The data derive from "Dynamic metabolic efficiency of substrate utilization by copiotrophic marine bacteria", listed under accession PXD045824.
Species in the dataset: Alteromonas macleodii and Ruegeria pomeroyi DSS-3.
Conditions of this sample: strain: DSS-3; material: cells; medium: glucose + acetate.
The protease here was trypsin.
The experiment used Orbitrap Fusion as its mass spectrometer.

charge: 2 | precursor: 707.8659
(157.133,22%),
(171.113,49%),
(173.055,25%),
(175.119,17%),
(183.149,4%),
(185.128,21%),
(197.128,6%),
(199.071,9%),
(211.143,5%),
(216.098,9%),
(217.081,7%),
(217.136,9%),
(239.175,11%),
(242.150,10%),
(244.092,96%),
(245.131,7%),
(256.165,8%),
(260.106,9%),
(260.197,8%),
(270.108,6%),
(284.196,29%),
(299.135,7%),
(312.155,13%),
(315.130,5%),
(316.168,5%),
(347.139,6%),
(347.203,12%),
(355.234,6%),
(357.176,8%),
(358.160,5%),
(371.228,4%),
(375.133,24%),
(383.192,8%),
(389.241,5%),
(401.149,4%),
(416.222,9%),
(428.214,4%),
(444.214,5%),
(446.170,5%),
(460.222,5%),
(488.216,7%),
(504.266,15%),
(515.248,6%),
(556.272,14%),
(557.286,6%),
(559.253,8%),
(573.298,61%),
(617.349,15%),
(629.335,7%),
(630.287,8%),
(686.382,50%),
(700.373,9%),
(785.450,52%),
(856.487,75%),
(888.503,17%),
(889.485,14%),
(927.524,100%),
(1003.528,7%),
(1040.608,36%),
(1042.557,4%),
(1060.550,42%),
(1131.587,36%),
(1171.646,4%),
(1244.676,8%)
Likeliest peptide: DGAMLAAVLPETAR (0.90)
Formula: C60H103N17O20S
Calculated mass: 1413.7286 Da
Mass error: -8.0 ppm
Explained intensity: 64%
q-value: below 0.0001
Source protein: Dihydroorotase (pyrC, Q5LQ43)
Location: 19-32
Order not shown by the fragments: D1-G2, P10-E11, T12-A13
Peak identities: 157.133 is int LA-CO, 173.055 is b2, 175.119 is y1, 183.149 is int LP-CO, 185.128 is int LA, 211.143 is int LP, 216.098 is a3, 217.136 is int ML-CO, 242.150 is int AAV, 244.092 is b3, 245.131 is int ML, 256.165 is int LAA, 260.106 is int GAM, 316.168 is int AML, 347.139 is a4, 347.203 is y3, 375.133 is b4, 460.222 is a5, 488.216 is b5, 556.272 is y5-NH3, 559.253 is b6, 573.298 is y5, 630.287 is b7, 686.382 is y6, 785.450 is y7, 856.487 is y8, 927.524 is y9, 1040.608 is y10, 1171.646 is y11
Probably co-isolated: VALAGDTGIIDELK (2+, m/z 707.89): 171.113 is b2, 260.197 is y2, 284.196 is b3, 355.234 is b4, 389.241 is y3, 504.266 is y4, 617.349 is y5, 888.503 is y8, 1003.528 is y9, 1060.550 is y10, 1131.587 is y11, 1244.676 is y12